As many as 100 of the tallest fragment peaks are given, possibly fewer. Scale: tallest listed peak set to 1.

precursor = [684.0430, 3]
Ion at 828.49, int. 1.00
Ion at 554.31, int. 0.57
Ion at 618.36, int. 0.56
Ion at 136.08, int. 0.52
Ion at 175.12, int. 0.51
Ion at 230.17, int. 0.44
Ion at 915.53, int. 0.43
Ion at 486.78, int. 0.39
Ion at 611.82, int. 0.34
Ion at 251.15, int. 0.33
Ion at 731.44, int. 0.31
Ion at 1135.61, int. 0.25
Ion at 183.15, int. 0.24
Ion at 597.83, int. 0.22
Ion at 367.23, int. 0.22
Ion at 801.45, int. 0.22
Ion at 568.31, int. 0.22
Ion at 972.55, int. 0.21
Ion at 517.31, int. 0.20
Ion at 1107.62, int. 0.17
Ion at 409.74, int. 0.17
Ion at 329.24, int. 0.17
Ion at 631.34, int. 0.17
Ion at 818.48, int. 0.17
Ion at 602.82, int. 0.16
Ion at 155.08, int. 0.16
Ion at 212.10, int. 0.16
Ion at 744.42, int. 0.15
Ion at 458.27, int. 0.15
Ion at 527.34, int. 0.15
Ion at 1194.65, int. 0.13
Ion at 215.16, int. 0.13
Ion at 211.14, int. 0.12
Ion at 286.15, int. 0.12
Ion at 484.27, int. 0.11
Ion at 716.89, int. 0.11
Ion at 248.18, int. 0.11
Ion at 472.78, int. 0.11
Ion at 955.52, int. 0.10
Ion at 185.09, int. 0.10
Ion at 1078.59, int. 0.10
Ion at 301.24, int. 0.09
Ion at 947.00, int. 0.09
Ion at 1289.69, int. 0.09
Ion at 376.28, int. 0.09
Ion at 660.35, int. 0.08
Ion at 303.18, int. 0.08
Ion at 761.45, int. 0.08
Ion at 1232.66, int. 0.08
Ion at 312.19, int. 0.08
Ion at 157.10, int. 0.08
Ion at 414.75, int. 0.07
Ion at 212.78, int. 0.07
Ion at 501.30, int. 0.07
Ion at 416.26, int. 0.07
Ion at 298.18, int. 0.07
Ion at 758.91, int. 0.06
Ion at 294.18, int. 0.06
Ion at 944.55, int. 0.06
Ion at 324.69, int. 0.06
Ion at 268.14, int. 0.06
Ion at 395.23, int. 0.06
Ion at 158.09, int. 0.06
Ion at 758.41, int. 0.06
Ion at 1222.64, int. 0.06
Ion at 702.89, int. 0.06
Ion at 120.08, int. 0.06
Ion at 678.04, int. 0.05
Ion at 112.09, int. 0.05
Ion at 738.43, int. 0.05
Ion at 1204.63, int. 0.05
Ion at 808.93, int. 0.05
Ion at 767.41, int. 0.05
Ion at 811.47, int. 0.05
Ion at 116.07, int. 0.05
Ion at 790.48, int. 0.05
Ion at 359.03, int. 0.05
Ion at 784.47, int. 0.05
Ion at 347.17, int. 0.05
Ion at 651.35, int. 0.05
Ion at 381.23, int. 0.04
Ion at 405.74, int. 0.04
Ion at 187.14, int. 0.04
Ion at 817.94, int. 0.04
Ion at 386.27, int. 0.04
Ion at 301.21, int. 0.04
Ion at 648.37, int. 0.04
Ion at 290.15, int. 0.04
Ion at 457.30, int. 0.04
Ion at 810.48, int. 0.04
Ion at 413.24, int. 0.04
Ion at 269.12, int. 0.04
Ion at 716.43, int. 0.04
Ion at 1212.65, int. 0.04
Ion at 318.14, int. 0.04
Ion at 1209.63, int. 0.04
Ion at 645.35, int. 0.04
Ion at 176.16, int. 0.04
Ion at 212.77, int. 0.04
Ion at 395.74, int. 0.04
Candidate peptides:
  [+229.1629]-RDFLGPGYSPLTTIQR (0.99)
Formula: C90[13C]4H149N24[15N]O26
Precursor error: -6.7 ppm
Explained intensity: 79%
Cleavages seen: 15 of 15
Source protein: Synemin (SYNM, A0A9L0S1K2)
Protein positions: 394-409
Measured neutral mass: 2049.107 Da
Residues the ladder does not order: none
Assignments:
112.09	Imm-R-17
120.08	Imm-F
136.08	Imm-Y
155.08	int(GP)
157.10	int(SP-28)
158.09	y1-17
175.12	y1
183.15	int(PL-28)
185.09	int(SP)
211.14	int(PL)
212.10	int(GPG)
230.17	cleaved tag
251.15	b2^2
286.15	y2-17
294.18	int(PLT-18)
298.18	int(SPL)
303.18	y2
312.19	int(PLT)
318.14	int(PGY)
324.69	b3^2
381.23	b4^2
386.27	b1
405.74	y7-18^2
409.74	b5^2
413.24	int(PLTT)
414.75	y7^2
416.26	y3
458.27	b6^2
484.27	b2-17
486.78	b7^2
501.30	b2
517.31	y4
568.31	b8^2
602.82	b9-18^2
611.82	b9^2
618.36	y5
631.34	b3-17
645.35	y12^2
648.37	b3
651.35	b10-18^2
660.35	b10^2
678.04	prec-18^3
716.89	b11^2
731.44	y6
744.42	b4-17
758.41	b12-18^2
758.91	b12-18^2 iso1
761.45	b4
767.41	b12^2
790.48	a5
801.45	b5-17
808.93	b13-18^2
810.48	y7-18
811.47	y7-17
817.94	b13^2
818.48	b5
828.49	y7
915.53	b6
944.55	a7
955.52	b7-17
972.55	b7
1078.59	y9
1107.62	a8
1135.61	b8
1194.65	a9
1204.63	b9-18
1222.64	b9
1232.66	y11
1289.69	y12

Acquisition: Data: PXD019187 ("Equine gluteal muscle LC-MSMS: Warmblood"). The sample analysed here came from Equus caballus. The sample: strain: Warmblood; material: gluteus medius muscle; mixed groups: myofibrillar myopathy and control horses in one TMT10 set; extract: RIPA buffer protein extract, tryptic peptides. The sample was digested using trypsin. The instrument in this experiment was Q Exactive HF.